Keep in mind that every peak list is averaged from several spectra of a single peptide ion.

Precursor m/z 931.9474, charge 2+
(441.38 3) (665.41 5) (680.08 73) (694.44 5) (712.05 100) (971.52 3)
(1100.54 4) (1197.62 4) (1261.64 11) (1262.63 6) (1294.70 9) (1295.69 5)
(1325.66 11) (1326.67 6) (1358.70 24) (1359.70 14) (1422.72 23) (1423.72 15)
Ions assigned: 971.52 is y9 | 1100.54 is y10 +E | 1325.66 is y12 +PQ | 1422.72 is y13 +P | 712.05 is y13++ | 441.38 is b4 | 1261.64 is b12-NH3 | 1262.63 is b12-NH3 isotope | 1326.67 is y12 isotope | 1423.72 is y13 isotope
Likeliest peptide: LVDLPPQEEISGM[Oxidation]GM[Oxidation]SK (high, 90%)
PTMs: oxidation on M13 and oxidation on M15 | Molecular formula: C78H131N19O29S2 | Calculated monoisotopic mass: 1861.8802 Da | Backbone bonds with an ion: 4 of 16 | Order taken from the database: L1-L4, P6-Q7, E9-K17

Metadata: The sample under study is from Zea mays. For these spectra the fragmentation method was HCD. Fragments were measured at unit resolution, so match them within 0.5 m/z.